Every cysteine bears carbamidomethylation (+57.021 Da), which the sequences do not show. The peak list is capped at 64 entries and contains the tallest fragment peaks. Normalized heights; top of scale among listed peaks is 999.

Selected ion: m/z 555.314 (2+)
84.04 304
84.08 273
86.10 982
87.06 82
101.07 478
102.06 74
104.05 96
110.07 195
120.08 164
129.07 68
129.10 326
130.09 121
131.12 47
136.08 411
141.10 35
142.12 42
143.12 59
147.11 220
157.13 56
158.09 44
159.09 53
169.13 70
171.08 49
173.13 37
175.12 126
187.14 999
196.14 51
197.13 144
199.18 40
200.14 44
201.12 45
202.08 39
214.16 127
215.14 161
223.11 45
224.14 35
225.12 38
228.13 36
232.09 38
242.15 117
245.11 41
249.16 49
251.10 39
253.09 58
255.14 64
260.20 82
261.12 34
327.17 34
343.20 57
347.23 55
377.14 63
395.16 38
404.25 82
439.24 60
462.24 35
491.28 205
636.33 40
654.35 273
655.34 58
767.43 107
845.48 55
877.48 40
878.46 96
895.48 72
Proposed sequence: TLQIYSGSLK
Estimated probability: 0.99
Next best: none
Chemical formula: C50H84N12O16
Bonds covered: 8 of 9
Source protein: U5 small nuclear ribonucleoprotein component, putative (PF3D7_1003800, Q8IJZ9)
Protein positions: 577-586
Organism: Plasmodium falciparum
Peak identities:
m/z 84.04: Imm-Q-NH3
m/z 84.08: Imm-K-NH3
m/z 86.10: Imm-L/I
m/z 101.07: Imm-Q
m/z 129.10: y1-H2O
m/z 130.09: y1-NH3
m/z 136.08: Imm-Y
m/z 147.11: y1
m/z 173.13: int. SL-CO
m/z 187.14: a2
m/z 197.13: b2-H2O
m/z 201.12: int. SL
m/z 214.16: int. LQ-CO
m/z 215.14: b2
m/z 223.11: int. YS-CO
m/z 232.09: int. SGS
m/z 242.15: int. LQ
m/z 251.10: int. YS
m/z 260.20: y2
m/z 343.20: b3
m/z 347.23: y3
m/z 395.16: int. YSGS
m/z 404.25: y4
m/z 439.24: y8-H2O++
m/z 491.28: y5
m/z 636.33: y6-H2O
m/z 654.35: y6
m/z 767.43: y7
m/z 877.48: y8-H2O
m/z 878.46: y8-NH3
m/z 895.48: y8

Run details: The origin of the sample is Plasmodium falciparum 3D7. Sample details: genotype: episomal PfRbx1-myc expression; treatment: Myc-Trap immunoprecipitation; extract: anti-Myc immunoprecipitate eluate. The protease used was trypsin. Fragment spectra were generated by HCD and measured on Q Exactive HF.